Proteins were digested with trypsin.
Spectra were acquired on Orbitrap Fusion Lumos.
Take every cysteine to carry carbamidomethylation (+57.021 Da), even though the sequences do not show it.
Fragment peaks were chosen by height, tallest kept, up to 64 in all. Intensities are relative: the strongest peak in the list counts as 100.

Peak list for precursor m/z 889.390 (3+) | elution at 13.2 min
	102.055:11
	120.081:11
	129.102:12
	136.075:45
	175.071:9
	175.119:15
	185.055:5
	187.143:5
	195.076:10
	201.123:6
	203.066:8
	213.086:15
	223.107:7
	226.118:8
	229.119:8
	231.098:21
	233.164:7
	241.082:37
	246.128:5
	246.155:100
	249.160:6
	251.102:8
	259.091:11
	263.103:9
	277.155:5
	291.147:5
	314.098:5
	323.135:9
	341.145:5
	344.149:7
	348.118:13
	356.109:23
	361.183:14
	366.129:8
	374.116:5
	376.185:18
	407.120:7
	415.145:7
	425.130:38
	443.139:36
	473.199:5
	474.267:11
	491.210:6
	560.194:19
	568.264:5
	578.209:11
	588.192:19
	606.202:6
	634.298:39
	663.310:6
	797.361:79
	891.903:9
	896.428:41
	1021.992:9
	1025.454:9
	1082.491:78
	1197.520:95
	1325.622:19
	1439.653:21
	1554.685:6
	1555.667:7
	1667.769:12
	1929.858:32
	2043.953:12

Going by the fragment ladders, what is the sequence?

Precursor at m/z 889.390 and 3+, hence neutral mass 2665.148 Da.

y series read C-terminus first; origin at water plus a proton (19.018):
y1 175.119: +156.101 = R
y2 246.155: +71.036 = A
y3 361.183: +115.028 = D
y4 474.267: +113.084 = L/I
y5 634.298: +160.031 = C(+57.02)
y6 797.361: +163.063 = Y
y7 896.428: +99.067 = V
y 1082.491: +186.063 = maybe W, or A + D, or E + G; order not shown
y 1197.520: +115.029 = D
y 1325.622: +128.102 = K
y 1439.653: +114.031 = N
y 1554.685: +115.032 = D
y 1667.769: +113.084 = L/I
y 1929.858: +262.089 = maybe D + F, or M + M; order not shown
Gap from the last y ion to MH+: 736.30 = a gap (residues unknown)

With a proton (1.007) as the starting point, the b ladder from the N-terminus reads:
b2 259.091: +258.084 = a mass that would fit E + E
b3 374.116: +115.025 = D

Across the two ladders, b 374.116 to the complement of y 1929.858: 363.19 = a gap (residues unknown)

From these steps alone: [gap 258.084]D[gap 363.19][gap 262.089]LDNKD[gap 186.063]VYCLDAR. I and L are not distinguished.

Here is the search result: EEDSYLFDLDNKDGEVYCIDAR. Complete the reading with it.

- EE: calculated 258.085, observed 258.084
- SYL: calculated 363.179, observed 363.19
- FD: calculated 262.095, observed 262.089
- GE: calculated 186.064, observed 186.063
The peptide's calculated mass is 2665.149 Da.

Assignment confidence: 99%
Assignments: 102.055 = a1; 120.081 = imm(F); 136.075 = imm(Y); 175.071 = internal-DS-CO; 175.119 = y1; 185.055 = internal-DS-H2O; 201.123 = internal-DL-CO; 203.066 = internal-DS; 223.107 = internal-SY-CO; 229.119 = internal-DL; 231.098 = a2; 241.082 = b2-H2O; 246.155 = y2; 249.160 = internal-YL-CO; 251.102 = internal-SY; 259.091 = b2; 263.103 = internal-FD; 277.155 = internal-YL; 348.118 = internal-DSY-H2O; 356.109 = b3-H2O; 361.183 = y3; 366.129 = internal-DSY; 374.116 = b3; 376.185 = internal-LFD; 443.139 = b4-H2O; 473.199 = internal-DNKD; 474.267 = y4; 491.210 = internal-FDLD; 606.202 = b5-H2O; 634.298 = y5; 663.310 = y11++; 797.361 = y6; 891.903 = y15++; 896.428 = y7; 1082.491 = y9; 1197.520 = y10; 1325.622 = y11; 1439.653 = y12; 1554.685 = y13; 1667.769 = y14; 1929.858 = y16